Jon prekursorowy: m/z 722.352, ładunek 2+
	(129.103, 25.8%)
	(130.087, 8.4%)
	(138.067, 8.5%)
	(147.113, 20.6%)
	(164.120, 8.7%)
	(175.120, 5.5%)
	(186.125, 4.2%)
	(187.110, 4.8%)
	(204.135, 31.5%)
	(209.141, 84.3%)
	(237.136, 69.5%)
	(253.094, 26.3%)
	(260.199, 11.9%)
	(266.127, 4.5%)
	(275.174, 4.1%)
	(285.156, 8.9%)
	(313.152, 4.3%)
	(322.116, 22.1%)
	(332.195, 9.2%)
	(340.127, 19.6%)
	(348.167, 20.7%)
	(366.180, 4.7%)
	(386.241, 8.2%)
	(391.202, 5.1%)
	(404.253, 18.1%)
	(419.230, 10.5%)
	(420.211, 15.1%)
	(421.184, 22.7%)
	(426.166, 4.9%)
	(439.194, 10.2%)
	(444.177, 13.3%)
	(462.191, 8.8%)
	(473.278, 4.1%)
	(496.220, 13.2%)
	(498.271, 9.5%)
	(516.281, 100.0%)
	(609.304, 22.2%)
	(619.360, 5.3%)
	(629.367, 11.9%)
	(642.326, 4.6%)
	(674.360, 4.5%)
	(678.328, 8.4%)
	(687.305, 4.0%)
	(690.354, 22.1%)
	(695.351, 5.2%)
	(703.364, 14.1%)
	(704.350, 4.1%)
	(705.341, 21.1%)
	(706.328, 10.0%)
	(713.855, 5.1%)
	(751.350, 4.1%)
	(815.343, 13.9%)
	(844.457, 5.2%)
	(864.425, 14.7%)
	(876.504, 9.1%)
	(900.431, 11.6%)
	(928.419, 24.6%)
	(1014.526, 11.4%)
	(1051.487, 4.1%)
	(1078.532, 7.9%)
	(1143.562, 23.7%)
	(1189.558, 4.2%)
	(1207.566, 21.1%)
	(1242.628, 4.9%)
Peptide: HVESM(ox)SQLPSGAGK, probability 0.99
Modifications: oxidation on M5
Calculated mass: 1442.6824 Da
Share of listed intensity explained: 59%
Bonds covered: 10 of 13
Order taken from the database: H1-V2, S4-M5, S6-Q7
Peak annotations: y1-H2O+ = 129.103, y1-NH3+ = 130.087, y1+ = 147.113, y2-H2O+ = 186.125, y2-NH3+ = 187.110, y2+ = 204.135, a2+ = 209.141, b2+ = 237.136, y3+ = 275.174, int PSGA = 313.152, y4+ = 332.195, b3-H2O+ = 348.167, b3+ = 366.180, y5+ = 419.230, y6-H2O+ = 498.271, y6+ = 516.281, y7+ = 629.367, prec-CH4SO++ = 690.354, b7+ = 815.343, y9+ = 844.457, b8-CH4SO+ = 864.425, a8+ = 900.431, b8+ = 928.419, y11-CH4SO+ = 1014.526, y11+ = 1078.532, y12-H2O+ = 1189.558, y12+ = 1207.566

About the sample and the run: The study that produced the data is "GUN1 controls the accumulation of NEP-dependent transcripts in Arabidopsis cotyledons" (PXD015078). The specimen is from Arabidopsis thaliana. Conditions of this sample: strain: Col-0; genotype: wild type; material: seedlings (cotyledons); treatment: lincomycin; time: 6 days after sowing; extract: soluble protein fraction. Enzyme: trypsin. The mass spectrometer used for acquisition was Q Exactive.